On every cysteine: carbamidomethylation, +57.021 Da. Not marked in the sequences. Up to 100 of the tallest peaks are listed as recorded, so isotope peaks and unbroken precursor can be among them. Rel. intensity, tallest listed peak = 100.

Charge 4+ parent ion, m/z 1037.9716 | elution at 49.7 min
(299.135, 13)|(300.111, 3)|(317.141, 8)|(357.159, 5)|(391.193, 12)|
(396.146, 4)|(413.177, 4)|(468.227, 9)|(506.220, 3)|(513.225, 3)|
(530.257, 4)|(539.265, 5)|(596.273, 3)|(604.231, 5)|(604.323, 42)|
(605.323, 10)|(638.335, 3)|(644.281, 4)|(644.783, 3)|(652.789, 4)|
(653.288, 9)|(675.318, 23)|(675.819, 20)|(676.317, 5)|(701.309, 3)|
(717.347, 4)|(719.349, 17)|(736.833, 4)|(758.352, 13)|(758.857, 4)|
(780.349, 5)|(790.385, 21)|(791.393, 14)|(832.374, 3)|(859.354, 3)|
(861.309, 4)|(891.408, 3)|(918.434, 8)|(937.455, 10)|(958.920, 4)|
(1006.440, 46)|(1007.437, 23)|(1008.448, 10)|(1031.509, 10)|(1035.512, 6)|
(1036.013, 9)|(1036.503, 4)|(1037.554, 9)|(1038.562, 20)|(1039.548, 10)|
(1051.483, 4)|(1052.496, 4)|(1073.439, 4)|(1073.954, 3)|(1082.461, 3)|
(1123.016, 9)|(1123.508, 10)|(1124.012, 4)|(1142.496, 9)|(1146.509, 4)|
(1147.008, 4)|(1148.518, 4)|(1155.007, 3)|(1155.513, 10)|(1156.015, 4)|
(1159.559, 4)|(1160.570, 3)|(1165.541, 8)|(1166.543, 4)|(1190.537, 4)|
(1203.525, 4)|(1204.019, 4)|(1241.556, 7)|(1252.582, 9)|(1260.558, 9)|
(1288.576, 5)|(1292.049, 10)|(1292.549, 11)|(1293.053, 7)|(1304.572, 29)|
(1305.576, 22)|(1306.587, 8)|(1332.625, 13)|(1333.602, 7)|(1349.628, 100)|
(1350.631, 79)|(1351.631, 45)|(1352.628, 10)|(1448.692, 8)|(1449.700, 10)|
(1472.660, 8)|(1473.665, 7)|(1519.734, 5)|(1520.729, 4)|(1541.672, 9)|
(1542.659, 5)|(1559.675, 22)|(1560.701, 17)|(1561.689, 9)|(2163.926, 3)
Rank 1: CRPGFVSSDPSNPASPCVSCPCPLAVPSNNFADGCVLR
Probability: 0.99
Monoisotopic mass: 4147.8431 Da; Mass error: +3.4 ppm; Matched intensity: 68%; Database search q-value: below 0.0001; Residues whose order the peaks leave open: C1-R2, P3-V6, P10-S11, P16-L24, G34-R38
Peak identities: int PSN 299.135, b2-NH3 300.111, b2 317.141, int PCV 357.159, int PSNN 413.177, int PCPL 468.227, int PCPLA 539.265, y5 604.323, y5 iso1 605.323, int PCPLAV 638.335, b12-NH3^2 644.281, b12-NH3^2 iso1 644.783, b12^2 652.789, y12^2 675.318, y12^2 iso1 675.819, y12^2 iso2 676.317, b13^2 701.309, b6 717.347, y6 719.349, b14^2 736.833, b15^2 780.349, y7 790.385, y7 iso1 791.393, b8 891.408, y8 937.455, b9 1006.440, b9 iso1 1007.437, b9 iso2 1008.448, b20-NH3^2 1073.439, y10-NH3 1148.518, y10 1165.541, y10 iso1 1166.543, b11 1190.537, y11 1252.582, b12 1304.572, b12 iso1 1305.576, b12 iso2 1306.587, y12 1349.628, y12 iso1 1350.631, y12 iso2 1351.631, y12 iso3 1352.628, y13 1448.692, y13 iso1 1449.700, b14 1472.660, b14 iso1 1473.665, y14 1519.734, y14 iso1 1520.729, b15-H2O 1541.672, b15 1559.675

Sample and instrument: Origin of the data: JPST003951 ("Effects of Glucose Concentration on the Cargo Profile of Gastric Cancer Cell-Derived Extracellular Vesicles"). The sample comes from Mus musculus. The sample: strain: GAN-KP gastric cancer cells; material: extracellular vesicles from conditioned medium. The protease here was trypsin. What were the spectra measured on? Q Exactive.